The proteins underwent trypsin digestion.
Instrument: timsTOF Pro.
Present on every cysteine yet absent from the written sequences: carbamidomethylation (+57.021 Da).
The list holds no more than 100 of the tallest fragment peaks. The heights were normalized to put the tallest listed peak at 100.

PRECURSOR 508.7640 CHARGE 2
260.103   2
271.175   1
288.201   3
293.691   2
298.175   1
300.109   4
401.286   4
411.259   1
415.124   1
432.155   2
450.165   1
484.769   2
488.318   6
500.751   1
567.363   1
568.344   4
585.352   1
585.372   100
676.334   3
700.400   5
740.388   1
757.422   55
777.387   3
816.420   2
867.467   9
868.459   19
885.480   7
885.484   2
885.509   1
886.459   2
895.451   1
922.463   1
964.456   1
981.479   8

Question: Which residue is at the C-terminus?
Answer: Arginine, R.

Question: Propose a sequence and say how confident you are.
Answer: MQGDPSIIR (almost certain, 99%)

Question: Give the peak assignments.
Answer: y2+ 288.20, y3+ 401.29, y4+ 488.32, y5+ 585.37, y6+ 700.40, y7+ 757.42, y8+ 885.48, b2+ 260.10, b4+ 432.16, y2-NH3+ 271.18, y5-H2O+ 567.36, y5-NH3+ 568.34, y7-NH3+ 740.39, y8-H2O+ 867.47, y8-NH3+ 868.46, int(PSI) 298.18, int(PSII) 411.26

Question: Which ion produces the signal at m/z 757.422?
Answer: m/z: 757.422 | Ion: y7+ | Description: the last 7 residues (GDPSIIR), charge 1+

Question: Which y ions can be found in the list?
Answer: y2, y3, y4, y5, y6, y7 and y8.

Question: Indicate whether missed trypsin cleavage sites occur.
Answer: No missed cleavages.

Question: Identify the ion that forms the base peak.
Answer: m/z 585.372: y5+, the last 5 residues (PSIIR), charge 1+.